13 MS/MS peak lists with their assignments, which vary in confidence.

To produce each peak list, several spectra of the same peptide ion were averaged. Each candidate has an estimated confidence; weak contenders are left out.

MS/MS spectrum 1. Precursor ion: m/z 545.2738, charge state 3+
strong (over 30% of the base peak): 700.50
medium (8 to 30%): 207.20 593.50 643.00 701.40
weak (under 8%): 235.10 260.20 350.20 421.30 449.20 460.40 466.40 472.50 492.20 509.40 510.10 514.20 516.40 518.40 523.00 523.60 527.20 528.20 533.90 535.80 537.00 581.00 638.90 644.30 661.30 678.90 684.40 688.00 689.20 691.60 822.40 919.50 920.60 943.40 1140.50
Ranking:
1) SFDVNKPGAEVDDLK [99%]
Organism: Schizosaccharomyces pombe
Residues the ladder does not order: S1-F2, N5-D13, L14-K15
Peak identities: 260.20 [y(2)] | 593.50 [y(11)++] | 643.00 [y(12)++] | 700.50 [y(13)++] | 235.10 [b(2)] | 350.20 [b(3)] | 688.00 [b(13)++] | 691.60 [y(13)-H2O++] | 207.20 [a(2)]

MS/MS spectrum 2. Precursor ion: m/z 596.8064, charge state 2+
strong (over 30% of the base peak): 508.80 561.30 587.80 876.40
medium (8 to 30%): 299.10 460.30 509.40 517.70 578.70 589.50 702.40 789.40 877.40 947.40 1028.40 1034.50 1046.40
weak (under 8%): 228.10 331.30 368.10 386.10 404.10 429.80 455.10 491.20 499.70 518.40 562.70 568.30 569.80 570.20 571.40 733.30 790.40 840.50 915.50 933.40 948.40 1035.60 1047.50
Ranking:
1) SASASSIEEAIK [99%]
Organism: Schizosaccharomyces pombe
Residues the ladder does not order: S1-A2, I7-E8
Peak identities: 331.30 [y(3)] | 460.30 [y(4)] | 702.40 [y(6)] | 789.40 [y(7)] | 876.40 [y(8)] | 947.40 [y(9)] | 1034.50 [y(10)] | 517.70 [y(10)++] | 404.10 [b(5)] | 491.20 [b(6)] | 733.30 [b(8)] | 933.40 [b(10)] | 1046.40 [b(11)] | 571.40 [y(5)-H2O] | 429.80 [y(8)-H2O++] | 508.80 [y(10)-H2O++] | 228.10 [b(3)-H2O] | 299.10 [b(4)-H2O] | 386.10 [b(5)-H2O] | 915.50 [b(10)-H2O] | 1028.40 [b(11)-H2O] | 587.80 [parent-H2O++] | 790.40 [y(7) iso1] | 877.40 [y(8) iso1] | 948.40 [y(9) iso1] | 1035.60 [y(10) iso1] | 1047.50 [b(11) iso1]

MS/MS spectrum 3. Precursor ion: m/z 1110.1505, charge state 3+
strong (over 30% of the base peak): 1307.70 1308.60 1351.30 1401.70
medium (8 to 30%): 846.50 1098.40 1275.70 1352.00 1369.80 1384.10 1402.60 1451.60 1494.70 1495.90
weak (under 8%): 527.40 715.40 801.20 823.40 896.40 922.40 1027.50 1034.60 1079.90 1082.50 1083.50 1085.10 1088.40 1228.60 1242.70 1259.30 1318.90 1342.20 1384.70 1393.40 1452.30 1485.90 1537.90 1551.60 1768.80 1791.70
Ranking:
1) LNLSVTSPYNADFDGDEM[Oxidation]NM[Oxidation]HVPQSEETR [90%]
Organism: Schizosaccharomyces pombe
Residues the ladder does not order: L1-N2, Y9-A11, F13-D14, G15-M20, H21-V22, P23-R29
Peak identities: 846.50 [y(7)] | 1082.50 [y(9)] | 1791.70 [y(15)] | 896.40 [y(15)++] | 1027.50 [y(17)++] | 1085.10 [y(18)++] | 1259.30 [y(21)++] | 1307.70 [y(22)++] | 1351.30 [y(23)++] | 1401.70 [y(24)++] | 1451.60 [y(25)++] | 1494.70 [y(26)++] | 1034.60 [y(27)+++] | 527.40 [b(5)] | 715.40 [b(7)] | 1275.70 [b(12)] | 1537.90 [b(14)] | 1342.20 [y(23)-H2O++] | 1083.50 [y(9) iso1]

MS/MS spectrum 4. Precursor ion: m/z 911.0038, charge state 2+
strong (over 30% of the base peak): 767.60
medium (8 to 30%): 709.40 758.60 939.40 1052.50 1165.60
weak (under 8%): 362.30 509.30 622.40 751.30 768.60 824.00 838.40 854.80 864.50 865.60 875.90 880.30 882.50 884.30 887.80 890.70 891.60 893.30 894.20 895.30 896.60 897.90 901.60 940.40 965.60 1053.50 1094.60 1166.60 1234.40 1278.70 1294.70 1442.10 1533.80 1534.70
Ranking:
1) SSIPGTLLITESLFSGAK [99%]
Organism: Schizosaccharomyces pombe
Residues the ladder does not order: P4-T6, S15-K18
Peak identities: 362.30 [y(4)] | 509.30 [y(5)] | 622.40 [y(6)] | 709.40 [y(7)] | 838.40 [y(8)] | 939.40 [y(9)] | 1052.50 [y(10)] | 1165.60 [y(11)] | 1278.70 [y(12)] | 1533.80 [y(15)] | 767.60 [y(15)++] | 824.00 [y(16)++] | 882.50 [b(9)] | 758.60 [y(15)-H2O++] | 751.30 [b(8)-H2O] | 864.50 [b(9)-H2O] | 965.60 [b(10)-H2O] | 1094.60 [b(11)-H2O] | 1294.70 [b(13)-H2O] | 865.60 [b(9)-H2O iso1] | 940.40 [y(9) iso1] | 1053.50 [y(10) iso1] | 1166.60 [y(11) iso1] | 1534.70 [y(15) iso1]

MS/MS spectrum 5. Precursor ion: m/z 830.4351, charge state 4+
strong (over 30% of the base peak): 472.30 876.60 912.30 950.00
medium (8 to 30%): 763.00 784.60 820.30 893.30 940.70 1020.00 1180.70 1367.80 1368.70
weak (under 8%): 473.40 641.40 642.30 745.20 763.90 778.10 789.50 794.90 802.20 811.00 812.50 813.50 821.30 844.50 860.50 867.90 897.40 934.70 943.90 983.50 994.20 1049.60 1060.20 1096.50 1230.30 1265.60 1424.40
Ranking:
1) LQVEHPTTEM[Oxidation]VSGVNLPAAQLQVAM[Oxidation]GLPLSR [90%]
Organism: Schizosaccharomyces pombe
Residues the ladder does not order: L1-V11, S12-V14, P17-Q22, P28-R31
Peak identities: 472.30 [y(4)] | 642.30 [y(6)] | 789.50 [y(7)] | 860.50 [y(8)] | 784.60 [y(15)++] | 1020.00 [y(20)++] | 641.40 [b(11)++] | 763.00 [b(14)++] | 820.30 [b(15)++] | 876.60 [b(16)++] | 1180.70 [b(22)++] | 1230.30 [b(23)++] | 1265.60 [b(24)++] | 1367.80 [b(26)++] | 1424.40 [b(27)++] | 811.00 [b(15)-H2O++] | 473.40 [y(4) iso1]

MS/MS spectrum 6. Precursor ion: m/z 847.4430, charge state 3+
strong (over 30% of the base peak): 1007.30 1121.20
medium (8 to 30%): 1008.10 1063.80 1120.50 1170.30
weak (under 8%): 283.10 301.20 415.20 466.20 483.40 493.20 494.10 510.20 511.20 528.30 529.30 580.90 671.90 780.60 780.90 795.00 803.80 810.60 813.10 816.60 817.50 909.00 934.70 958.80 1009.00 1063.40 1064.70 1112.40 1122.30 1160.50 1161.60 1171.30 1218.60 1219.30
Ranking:
1) NSVNIPVIASSGAGIPQHFEEVFK [90%]
Organism: Schizosaccharomyces pombe
Residues the ladder does not order: N1-S2, N4-I5, P6-V7, I8-I15, P16-K24
Peak identities: 1160.50 [y(9)] | 909.00 [y(17)++] | 1007.30 [y(19)++] | 1120.50 [y(21)++] | 1170.30 [y(22)++] | 301.20 [b(3)] | 528.30 [b(5)] | 511.20 [b(5)-NH3] | 1063.80 [y(20)++ or y(8)] | 529.30 [b(5) iso1] | 1161.60 [y(9) iso1]

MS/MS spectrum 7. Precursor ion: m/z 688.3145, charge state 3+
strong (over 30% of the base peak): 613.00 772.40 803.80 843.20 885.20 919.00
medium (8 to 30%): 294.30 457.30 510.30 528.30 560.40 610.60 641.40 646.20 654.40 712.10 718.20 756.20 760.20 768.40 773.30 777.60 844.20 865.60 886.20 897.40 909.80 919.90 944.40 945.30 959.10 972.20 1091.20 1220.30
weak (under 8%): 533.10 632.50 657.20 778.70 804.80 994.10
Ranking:
1) LLPWMDGMFEADEAYFK [99%]
Organism: Schizosaccharomyces pombe
Residues the ladder does not order: P3-W4, G7-M8
Peak identities: 294.30 [y(2)] | 457.30 [y(3)] | 528.30 [y(4)] | 657.20 [y(5)] | 772.40 [y(6)] | 843.20 [y(7)] | 972.20 [y(8)] | 560.40 [y(9)++] | 654.40 [y(11)++] | 712.10 [y(12)++] | 777.60 [y(13)++] | 919.00 [y(15)++] | 510.30 [b(4)] | 641.40 [b(5)] | 756.20 [b(6)] | 944.40 [b(8)] | 1220.30 [b(10)] | 610.60 [b(10)++] | 646.20 [b(11)++] | 803.80 [b(14)++] | 885.20 [b(15)++] | 959.10 [b(16)++] | 909.80 [y(15)-H2O++] | 768.40 [b(13)++ or y(13)-H2O++] | 773.30 [y(6) iso1] | 844.20 [y(7) iso1] | 945.30 [b(8) iso1]

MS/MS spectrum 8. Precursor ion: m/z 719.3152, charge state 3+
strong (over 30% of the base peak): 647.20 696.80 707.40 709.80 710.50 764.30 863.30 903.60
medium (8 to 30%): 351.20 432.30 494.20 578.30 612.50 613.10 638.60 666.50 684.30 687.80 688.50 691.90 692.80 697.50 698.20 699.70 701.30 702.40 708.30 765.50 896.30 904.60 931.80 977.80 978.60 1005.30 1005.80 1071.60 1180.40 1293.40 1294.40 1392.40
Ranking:
1) NSYEYEC[Carbamidomethyl]SFLVGENIGM[Oxidation]K [99%]
Organism: Schizosaccharomyces pombe
Residues the ladder does not order: N1-S2, Y5-F9, N14-I15
Peak identities: 351.20 [y(3)] | 578.30 [y(5)] | 707.40 [y(6)] | 764.30 [y(7)] | 863.30 [y(8)] | 432.30 [y(8)++] | 896.30 [y(15)++] | 977.80 [y(16)++] | 494.20 [b(4)] | 1180.40 [b(9)] | 1293.40 [b(10)] | 647.20 [b(10)++] | 1392.40 [b(11)] | 696.80 [b(11)++] | 903.60 [b(15)++] | 931.80 [b(16)++] | 1005.80 [b(17)++] | 687.80 [b(11)-H2O++] | 708.30 [y(6) iso1] | 1294.40 [b(10) iso1]

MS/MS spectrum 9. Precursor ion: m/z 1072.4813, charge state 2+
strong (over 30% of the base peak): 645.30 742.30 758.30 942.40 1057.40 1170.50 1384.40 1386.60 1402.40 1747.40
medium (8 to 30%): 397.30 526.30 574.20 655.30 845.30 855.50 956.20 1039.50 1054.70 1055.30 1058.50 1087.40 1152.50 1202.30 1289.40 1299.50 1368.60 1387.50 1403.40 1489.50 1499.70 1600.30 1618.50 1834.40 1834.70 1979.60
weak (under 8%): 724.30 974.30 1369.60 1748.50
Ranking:
1) Q[Gln->pyro-Glu]AFDEAISELDSLSEESYK [99%]
Organism: Schizosaccharomyces pombe
Residues the ladder does not order: Q1-E5, Y18-K19
Peak identities: 397.30 [y(3)] | 526.30 [y(4)] | 655.30 [y(5)] | 742.30 [y(6)] | 855.50 [y(7)] | 942.40 [y(8)] | 1057.40 [y(9)] | 1170.50 [y(10)] | 1299.50 [y(11)] | 1386.60 [y(12)] | 1499.70 [y(13)] | 574.20 [b(5)] | 645.30 [b(6)] | 758.30 [b(7)] | 845.30 [b(8)] | 974.30 [b(9)] | 1087.40 [b(10)] | 1202.30 [b(11)] | 1289.40 [b(12)] | 1402.40 [b(13)] | 1489.50 [b(14)] | 1618.50 [b(15)] | 1747.40 [b(16)] | 1834.70 [b(17)] | 724.30 [y(6)-H2O] | 1039.50 [y(9)-H2O] | 1152.50 [y(10)-H2O] | 1368.60 [y(12)-H2O] | 956.20 [b(9)-H2O] | 1384.40 [b(13)-H2O] | 1979.60 [b(18)-H2O] | 1058.50 [y(9) iso1] | 1387.50 [y(12) iso1] | 1403.40 [b(13) iso1] | 1748.50 [b(16) iso1]

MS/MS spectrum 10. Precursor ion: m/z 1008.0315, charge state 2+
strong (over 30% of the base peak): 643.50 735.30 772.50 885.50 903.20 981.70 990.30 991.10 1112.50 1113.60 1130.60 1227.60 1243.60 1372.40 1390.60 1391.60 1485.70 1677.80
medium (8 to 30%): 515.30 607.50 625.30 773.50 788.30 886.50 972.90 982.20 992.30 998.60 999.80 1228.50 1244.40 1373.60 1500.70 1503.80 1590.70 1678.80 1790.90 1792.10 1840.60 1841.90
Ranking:
1) SHLSSLYDNLLEQNLLR [99%]
Organism: Schizosaccharomyces pombe
Residues the ladder does not order: S1-H2, N14-R17
Peak identities: 515.30 [y(4)] | 643.50 [y(5)] | 772.50 [y(6)] | 885.50 [y(7)] | 998.60 [y(8)] | 1112.50 [y(9)] | 1227.60 [y(10)] | 1390.60 [y(11)] | 1503.80 [y(12)] | 1590.70 [y(13)] | 1677.80 [y(14)] | 1790.90 [y(15)] | 625.30 [b(6)] | 788.30 [b(7)] | 903.20 [b(8)] | 1130.60 [b(10)] | 1243.60 [b(11)] | 1372.40 [b(12)] | 1500.70 [b(13)] | 607.50 [b(6)-H2O] | 999.80 [parent-NH3++] | 773.50 [y(6) iso1] | 886.50 [y(7) iso1] | 1113.60 [y(9) iso1] | 1228.50 [y(10) iso1] | 1244.40 [b(11) iso1] | 1373.60 [b(12) iso1] | 1391.60 [y(11) iso1] | 1678.80 [y(14) iso1] | 1792.10 [y(15) iso1]

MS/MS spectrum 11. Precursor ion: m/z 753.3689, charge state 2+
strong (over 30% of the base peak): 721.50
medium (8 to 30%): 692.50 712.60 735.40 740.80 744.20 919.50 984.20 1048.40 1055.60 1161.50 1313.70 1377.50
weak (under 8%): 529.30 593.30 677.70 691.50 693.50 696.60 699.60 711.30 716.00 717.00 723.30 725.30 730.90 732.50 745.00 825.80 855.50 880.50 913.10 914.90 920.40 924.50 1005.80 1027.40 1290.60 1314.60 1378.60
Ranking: none found

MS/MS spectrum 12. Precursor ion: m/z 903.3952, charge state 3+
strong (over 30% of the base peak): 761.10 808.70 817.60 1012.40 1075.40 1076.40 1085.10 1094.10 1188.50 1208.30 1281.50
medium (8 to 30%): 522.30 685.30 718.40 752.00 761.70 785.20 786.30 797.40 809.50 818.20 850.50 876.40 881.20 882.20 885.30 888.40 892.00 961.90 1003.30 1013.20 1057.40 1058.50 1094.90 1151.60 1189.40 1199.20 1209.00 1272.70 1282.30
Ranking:
1) M[Oxidation]VHNGIEYGDM[Oxidation]QLIC[Carbamidomethyl]ETYDIM[Oxidation]K [90%]
Organism: Schizosaccharomyces pombe
Residues the ladder does not order: M1-E7, Y8-L13, C15-E16, M21-K22
Peak identities: 522.30 [y(4)] | 685.30 [y(5)] | 786.30 [y(6)] | 1075.40 [y(8)] | 1188.50 [y(9)] | 797.40 [b(7)] | 761.10 [b(13)++] | 817.60 [b(14)++] | 961.90 [b(16)++] | 1012.40 [b(17)++] | 1094.10 [b(18)++] | 1151.60 [b(19)++] | 1208.30 [b(20)++] | 1057.40 [y(8)-H2O] | 752.00 [b(13)-H2O++] | 888.40 [b(15)-H2O++] | 1085.10 [b(18)-H2O++] | 1199.20 [b(20)-H2O++] | 1272.70 [b(21)-H2O++ or y(21)-NH3++] | 1281.50 [b(21)++ or y(21)++] | 1076.40 [y(8) iso1] | 1189.40 [y(9) iso1]

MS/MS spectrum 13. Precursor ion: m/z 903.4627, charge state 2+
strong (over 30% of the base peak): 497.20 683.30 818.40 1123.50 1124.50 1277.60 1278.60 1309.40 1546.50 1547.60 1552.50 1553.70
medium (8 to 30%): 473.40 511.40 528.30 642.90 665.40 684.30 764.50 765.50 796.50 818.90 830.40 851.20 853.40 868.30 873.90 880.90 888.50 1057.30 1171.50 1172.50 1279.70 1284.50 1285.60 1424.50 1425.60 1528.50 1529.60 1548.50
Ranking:
1) RPGADADIGGFGGIFDLK [99%]
Organism: Schizosaccharomyces pombe
Residues the ladder does not order: R1-P2, G3-A4, A6-D7, G10-F11, F15-D16
Peak identities: 1123.50 [y(11)] | 1309.40 [y(13)] | 1424.50 [y(14)] | 1552.50 [y(16)] | 497.20 [b(5)] | 683.30 [b(7)] | 796.50 [b(8)] | 853.40 [b(9)] | 1057.30 [b(11)] | 1171.50 [b(13)] | 1284.50 [b(14)] | 642.90 [b(14)++] | 1546.50 [b(16)] | 830.40 [b(17)++] | 1528.50 [b(16)-H2O] | 684.30 [b(7) iso1] | 1124.50 [y(11) iso1] | 1172.50 [b(13) iso1] | 1285.60 [b(14) iso1] | 1547.60 [b(16) iso1] | 1553.70 [y(16) iso1]

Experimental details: Origin (species): Schizosaccharomyces pombe. Fragmentation type: CID. Fragment tolerance: 0.5 m/z.